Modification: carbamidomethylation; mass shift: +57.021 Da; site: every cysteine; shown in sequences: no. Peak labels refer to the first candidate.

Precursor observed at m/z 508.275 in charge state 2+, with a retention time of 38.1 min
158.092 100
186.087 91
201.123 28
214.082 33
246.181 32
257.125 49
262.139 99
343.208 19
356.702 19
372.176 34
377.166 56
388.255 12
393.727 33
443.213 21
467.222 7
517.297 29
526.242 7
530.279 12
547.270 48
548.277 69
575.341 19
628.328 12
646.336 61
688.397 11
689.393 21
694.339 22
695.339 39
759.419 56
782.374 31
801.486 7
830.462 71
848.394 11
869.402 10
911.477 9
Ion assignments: 388.255 = y3 | 517.297 = y4 | 646.336 = y5 | 759.419 = y6 | 830.462 = y7 | 186.087 = b2 | 257.125 = b3 | 628.328 = y5-H2O | 158.092 = a2 | 372.176 = internal IEE | 443.213 = internal AIEE
Best candidate: NAAIEELQK (70%); ANALEEQLK (30%)
More than one peptide fits the precursor and some of the fragments.
Observed mass: 1014.535 Da

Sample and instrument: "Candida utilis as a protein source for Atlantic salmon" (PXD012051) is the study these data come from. The analysed material came from Salmo salar. Recorded for this sample: material: blood plasma. The protease used was trypsin. Spectra from Q Exactive.